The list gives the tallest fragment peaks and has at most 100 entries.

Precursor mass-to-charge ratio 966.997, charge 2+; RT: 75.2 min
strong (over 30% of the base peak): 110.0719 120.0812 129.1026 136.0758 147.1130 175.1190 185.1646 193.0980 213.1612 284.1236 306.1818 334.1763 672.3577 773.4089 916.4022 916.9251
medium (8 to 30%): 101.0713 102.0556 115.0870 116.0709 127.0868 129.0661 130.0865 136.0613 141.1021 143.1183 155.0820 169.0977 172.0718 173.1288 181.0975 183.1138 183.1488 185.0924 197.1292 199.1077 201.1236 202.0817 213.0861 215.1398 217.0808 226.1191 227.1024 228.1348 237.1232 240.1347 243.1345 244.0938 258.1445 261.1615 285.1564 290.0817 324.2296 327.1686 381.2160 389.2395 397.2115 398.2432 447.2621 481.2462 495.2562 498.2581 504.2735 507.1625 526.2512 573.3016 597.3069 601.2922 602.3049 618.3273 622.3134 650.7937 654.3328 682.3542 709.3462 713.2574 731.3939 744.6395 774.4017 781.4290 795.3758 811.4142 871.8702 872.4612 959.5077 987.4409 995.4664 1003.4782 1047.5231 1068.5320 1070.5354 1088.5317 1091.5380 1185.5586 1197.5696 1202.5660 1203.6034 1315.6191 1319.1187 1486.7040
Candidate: (+57.02)-LYIGNLNESVTPADLEK (likely, 75%)
Observed mass: 1931.979 Da
Labelled peaks:
  147.1130 y1 +K
  389.2395 y3 +LE
  672.3577 y6 +PAD
  773.4089 y7 +T
  872.4612 y8 +V
  959.5077 y9 +S
  1088.5317 y10 +E
  1202.5660 y11 +N
  334.1763 b2 +(+57.02)-LY
  447.2621 b3 +I
  504.2735 b4 +G
  618.3273 b5 +N
  129.1026 y1-H2O
  130.0865 y1-NH3
  258.1445 y2-H2O
  654.3328 y6-H2O
  1070.5354 y10-H2O
  1185.5586 y11-NH3
  601.2922 b5-NH3
  143.1183 a1
  306.1818 a2
  284.1236 internal PAD
  285.1564 internal IGN
  397.2115 internal PADL
  398.2432 internal IGNL
  526.2512 internal PADLE
  102.0556 imm E
  136.0758 imm Y

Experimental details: The study covers Escherichia coli and Homo sapiens. Sample conditions: strain: HEK-293; material: cells; method: Q Exactive, data-dependent HCD, unlabeled. Proteolysis: trypsin. The fragmentation method was HCD.